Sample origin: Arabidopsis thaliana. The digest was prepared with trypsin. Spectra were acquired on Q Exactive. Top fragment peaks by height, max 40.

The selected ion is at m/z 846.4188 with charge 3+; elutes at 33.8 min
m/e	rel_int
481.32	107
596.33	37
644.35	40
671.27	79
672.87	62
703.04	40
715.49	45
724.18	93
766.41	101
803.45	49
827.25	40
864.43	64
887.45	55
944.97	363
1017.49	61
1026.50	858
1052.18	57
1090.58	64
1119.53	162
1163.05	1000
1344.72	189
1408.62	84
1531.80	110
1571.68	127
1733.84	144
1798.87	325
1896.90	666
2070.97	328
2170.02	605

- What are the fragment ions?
  481.32,y4
596.33,y5 +D
644.35,y11²⁺
1344.72,y12 +G
672.87,y12²⁺
887.45,y15²⁺ +NEW
944.97,y16²⁺ +D
1026.50,y17²⁺ +Y
1119.53,y18²⁺ +W
1163.05,y19²⁺ +S
2170.02,b18
1017.49,y17-H2O²⁺

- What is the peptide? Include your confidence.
  1) LVSWYDNEWGYSSRVVDLIVH: 0.99

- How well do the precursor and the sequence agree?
  The calculated m/z comes out at 846.4202, for an error of -1.6 ppm.

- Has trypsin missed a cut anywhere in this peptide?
  Yes: after R14 (1 in all).

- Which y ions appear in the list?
  y4, y5, y11, y12, y15, y16, y17, y18 and y19.